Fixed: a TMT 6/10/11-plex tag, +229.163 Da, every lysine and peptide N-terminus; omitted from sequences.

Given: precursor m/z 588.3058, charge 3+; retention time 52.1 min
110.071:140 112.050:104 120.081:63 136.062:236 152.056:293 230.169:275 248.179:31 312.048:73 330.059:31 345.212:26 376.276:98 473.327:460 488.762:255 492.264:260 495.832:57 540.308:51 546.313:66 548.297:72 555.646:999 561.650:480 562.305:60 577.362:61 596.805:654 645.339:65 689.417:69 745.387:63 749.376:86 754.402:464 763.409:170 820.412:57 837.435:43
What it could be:
1. FDWAARFS(+79.97)PK (high, 99%)
Mods: phosphorylation on S8; Formula: C75[13C]8H122N17[15N]2O21P; Calculated mass: 1761.9009 Da; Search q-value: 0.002; Source protein: E3 ubiquitin-protein ligase TRIP12 (TRIP12, Q14669); Residues: 260-269; Species: Homo sapiens; Measured neutral mass: 1761.896 Da; Order not fixed by the main ion series: F1-D2, W3-A4
Labelled peaks: {"120.081": "imm F", "230.169": "cleaved tag", "345.212": "y(4)-H3PO4++", "376.276": "y(1)+", "473.327": "y(2)+", "488.762": "b(6)++", "492.264": "b(2)+", "555.646": "precursor-H3PO4+++", "562.305": "b(7)++", "596.805": "b(8)-H3PO4++", "645.339": "b(9)-H3PO4++", "689.417": "y(4)-H3PO4+", "749.376": "b(4)+", "820.412": "b(5)+"}

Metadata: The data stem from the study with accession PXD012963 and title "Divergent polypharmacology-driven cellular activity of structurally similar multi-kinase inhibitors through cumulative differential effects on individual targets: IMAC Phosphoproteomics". Organism of origin: Homo sapiens. Sample details: strain: NCI-H1155; material: cells; health: lung cancer cell line; dose: 1 µM; time: 3 h; extract: IMAC phosphopeptide enrichment; tmt channels: DMSO vehicle, foretinib, cabozantinib (duplicates each). The digesting enzyme was trypsin. For these measurements the instrument was Q Exactive.